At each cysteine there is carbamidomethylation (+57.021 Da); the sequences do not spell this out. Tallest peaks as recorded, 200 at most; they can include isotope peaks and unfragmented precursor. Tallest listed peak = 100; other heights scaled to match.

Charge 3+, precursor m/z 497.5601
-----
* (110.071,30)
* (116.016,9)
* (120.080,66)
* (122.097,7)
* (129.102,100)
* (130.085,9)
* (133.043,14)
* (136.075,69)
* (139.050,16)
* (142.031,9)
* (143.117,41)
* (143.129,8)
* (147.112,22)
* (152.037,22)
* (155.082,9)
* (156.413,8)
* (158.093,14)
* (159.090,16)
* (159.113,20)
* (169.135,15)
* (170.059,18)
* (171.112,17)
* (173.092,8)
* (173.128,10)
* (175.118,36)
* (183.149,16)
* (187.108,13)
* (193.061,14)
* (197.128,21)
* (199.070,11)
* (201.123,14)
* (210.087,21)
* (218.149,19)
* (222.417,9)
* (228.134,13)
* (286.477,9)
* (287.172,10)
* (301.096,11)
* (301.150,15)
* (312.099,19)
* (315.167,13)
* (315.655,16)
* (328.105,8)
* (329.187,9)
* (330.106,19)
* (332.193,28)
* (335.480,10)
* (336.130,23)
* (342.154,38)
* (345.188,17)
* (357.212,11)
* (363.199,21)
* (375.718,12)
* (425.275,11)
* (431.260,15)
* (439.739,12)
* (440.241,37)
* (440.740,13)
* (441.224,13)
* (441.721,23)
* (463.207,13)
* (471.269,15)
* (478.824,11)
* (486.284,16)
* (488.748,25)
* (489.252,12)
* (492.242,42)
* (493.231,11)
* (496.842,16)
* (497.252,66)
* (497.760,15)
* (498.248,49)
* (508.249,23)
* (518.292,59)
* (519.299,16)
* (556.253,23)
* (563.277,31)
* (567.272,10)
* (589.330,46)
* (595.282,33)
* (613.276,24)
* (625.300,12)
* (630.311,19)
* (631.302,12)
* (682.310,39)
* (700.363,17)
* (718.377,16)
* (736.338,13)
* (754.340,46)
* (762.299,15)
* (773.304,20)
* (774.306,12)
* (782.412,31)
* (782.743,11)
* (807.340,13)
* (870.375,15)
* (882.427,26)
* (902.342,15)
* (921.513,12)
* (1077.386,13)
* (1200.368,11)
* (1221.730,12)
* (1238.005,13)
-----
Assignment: GFHVDGCEASVNAK
P(correct): 99%
Mods: only the fixed ones | Precursor mass error: -2.3 ppm | Bond coverage: 11 of 13 | Measured neutral mass: 1489.658 Da
Peak annotations: y_1 +K = 147.112, y_2 +A = 218.149, y_3 +N = 332.193, y_4 +V = 431.260, y_5 +S = 518.292, y_6 +A = 589.330, y_7 +E = 718.377, b_3 +GFH = 342.154, b_4 +V = 441.224, b_5 +D = 556.253, b_6 +G = 613.276, b_7 +C = 773.304, b_8 +E = 902.342, y_1-H2O = 129.102, y_1-NH3 = 130.085, y_2-NH3 = 201.123, y_3-NH3 = 315.167, y_7-H2O = 700.363, int(SVN) = 301.150, imm H = 110.071, imm F = 120.080, imm C(cam) = 133.043, y_5 13C = 519.299, b_7 13C = 774.306

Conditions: Material from Arabidopsis thaliana was analysed. Recorded for this sample: genotype: PRR9:PRR9-GFP transgenic; material: seedlings; treatment: blue light 40 µmol m-2 s-1; time: 5 h blue light from ZT0 (ZT5); medium: MS medium with 3% sucrose; extract: GFP-Trap immunoprecipitation of PRR9-GFP, on-bead trypsin digest. The proteins had been digested by trypsin. Measured on Orbitrap Fusion Lumos (HCD).